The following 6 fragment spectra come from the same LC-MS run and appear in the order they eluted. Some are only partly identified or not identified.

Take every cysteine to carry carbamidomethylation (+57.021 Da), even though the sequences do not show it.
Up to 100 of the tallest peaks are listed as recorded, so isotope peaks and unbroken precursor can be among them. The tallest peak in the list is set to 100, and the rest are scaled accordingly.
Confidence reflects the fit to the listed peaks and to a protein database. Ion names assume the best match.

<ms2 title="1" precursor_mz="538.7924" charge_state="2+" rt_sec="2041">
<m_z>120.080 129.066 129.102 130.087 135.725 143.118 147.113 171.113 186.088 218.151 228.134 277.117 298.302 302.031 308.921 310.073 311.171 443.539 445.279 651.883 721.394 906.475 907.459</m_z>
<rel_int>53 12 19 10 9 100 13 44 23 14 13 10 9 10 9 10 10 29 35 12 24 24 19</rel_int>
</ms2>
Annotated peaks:
F immonium: 120.080
int. AG: 129.066
y1-H2O: 129.102
y1-NH3: 130.087
a2: 143.118
y1: 147.113
b2: 171.113
int. AGG: 186.088
y2: 218.151
b3: 228.134
int. FE: 277.117
y5: 445.279
y7: 721.394
y10: 906.475
Peptide: VAGGAFEGGIAK
How sure: 99%
Could also be: none close

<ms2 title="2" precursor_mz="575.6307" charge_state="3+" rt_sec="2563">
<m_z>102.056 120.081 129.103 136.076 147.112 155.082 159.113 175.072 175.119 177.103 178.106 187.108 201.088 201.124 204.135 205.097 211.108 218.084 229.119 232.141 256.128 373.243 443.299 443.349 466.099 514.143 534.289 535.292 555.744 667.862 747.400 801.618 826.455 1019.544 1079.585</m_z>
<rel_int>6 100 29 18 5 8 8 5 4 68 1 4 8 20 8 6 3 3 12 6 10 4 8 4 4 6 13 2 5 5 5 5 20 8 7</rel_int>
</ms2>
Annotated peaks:
E immonium: 102.056
F immonium: 120.081
y1-H2O: 129.103
y1: 147.112
int. SS: 175.072
a2: 177.103
a2 isotope: 178.106
y2-NH3: 187.108
int. VE-CO: 201.124
y2: 204.135
b2: 205.097
int. VE-H2O: 211.108
int. VE: 229.119
y6: 534.289
y6 isotope: 535.292
y10: 1019.544
Peptide: GFSSVEVEDLKGATTGK
How sure: 90%
Could also be: none close

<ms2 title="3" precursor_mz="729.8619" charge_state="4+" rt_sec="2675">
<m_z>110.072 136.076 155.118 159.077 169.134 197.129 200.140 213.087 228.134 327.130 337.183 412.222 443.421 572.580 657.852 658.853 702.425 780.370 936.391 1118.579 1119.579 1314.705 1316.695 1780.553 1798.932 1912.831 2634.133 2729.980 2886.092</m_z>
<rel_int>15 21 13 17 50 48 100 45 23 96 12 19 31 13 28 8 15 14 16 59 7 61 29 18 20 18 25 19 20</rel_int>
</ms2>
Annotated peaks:
H immonium: 110.072
Y immonium: 136.076
a2: 200.140
b2: 228.134
int. PDN: 327.130
y12^2+: 657.852
y6: 702.425
y10: 1118.579
y10 isotope: 1119.579
y12: 1314.705
Peptide: NLGEYHGTYQPDNIPVSAEETQGLKR
How sure: 60%
Could also be: none close

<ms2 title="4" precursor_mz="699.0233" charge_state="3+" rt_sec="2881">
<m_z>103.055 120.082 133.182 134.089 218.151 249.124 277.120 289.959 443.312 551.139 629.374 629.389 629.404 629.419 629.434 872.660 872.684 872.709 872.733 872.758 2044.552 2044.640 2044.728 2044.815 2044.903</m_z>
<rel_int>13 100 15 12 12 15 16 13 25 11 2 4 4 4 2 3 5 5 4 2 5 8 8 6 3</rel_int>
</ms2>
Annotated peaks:
F immonium: 120.082
y2: 218.151
a2: 249.124
b2: 277.120
y7: 629.404
Peptide: FESDYRADPSNAIIAGAVAK
How sure: 60%
Could also be: none close

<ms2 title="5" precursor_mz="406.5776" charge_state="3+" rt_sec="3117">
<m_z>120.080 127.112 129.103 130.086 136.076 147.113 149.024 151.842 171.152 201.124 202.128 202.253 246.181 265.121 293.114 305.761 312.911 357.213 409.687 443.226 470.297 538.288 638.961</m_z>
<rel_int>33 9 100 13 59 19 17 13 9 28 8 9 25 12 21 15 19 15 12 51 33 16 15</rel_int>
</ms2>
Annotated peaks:
y1-H2O: 129.103
y1-NH3: 130.086
Y immonium: 136.076
y1: 147.113
a2: 201.124
a2 isotope: 202.128
y2: 246.181
b3: 357.213
b4: 470.297
y4: 538.288
Peptide: DLKIPLYEVK
How sure: 99%
Could also be: none close

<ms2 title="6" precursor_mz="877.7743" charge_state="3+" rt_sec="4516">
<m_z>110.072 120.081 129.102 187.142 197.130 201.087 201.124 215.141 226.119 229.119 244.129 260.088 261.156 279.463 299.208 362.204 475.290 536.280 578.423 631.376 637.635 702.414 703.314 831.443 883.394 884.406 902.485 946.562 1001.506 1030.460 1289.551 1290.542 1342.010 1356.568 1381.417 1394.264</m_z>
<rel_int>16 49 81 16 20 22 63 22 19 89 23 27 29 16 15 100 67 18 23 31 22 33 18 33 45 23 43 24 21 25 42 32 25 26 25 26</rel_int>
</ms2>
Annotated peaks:
H immonium: 110.072
F immonium: 120.081
y1-H2O: 129.102
int. IT-CO: 187.142
int. IT-H2O: 197.130
int. AE: 201.087
a2: 201.124
int. IT: 215.141
b2: 229.119
y2-NH3: 244.129
int. SDG: 260.088
y2: 261.156
y3: 362.204
y4: 475.290
b5: 536.280
y6: 631.376
y7: 702.414
y8: 831.443
b8: 883.394
y9: 902.485
b9: 1030.460
b12: 1289.551
Peptide: DLGIHSEMFSDGVVELAEAGVITNK
How sure: 99%
Could also be: none close

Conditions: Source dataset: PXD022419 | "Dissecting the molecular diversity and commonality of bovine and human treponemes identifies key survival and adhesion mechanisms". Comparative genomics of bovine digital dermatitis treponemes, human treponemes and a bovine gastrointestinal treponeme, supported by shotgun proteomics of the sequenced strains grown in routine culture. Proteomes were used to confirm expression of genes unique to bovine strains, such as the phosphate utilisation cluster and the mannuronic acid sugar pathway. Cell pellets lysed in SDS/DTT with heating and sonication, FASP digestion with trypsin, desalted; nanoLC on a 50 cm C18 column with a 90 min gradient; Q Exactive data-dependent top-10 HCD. Protein cleavage by trypsin. Data acquired on Q Exactive.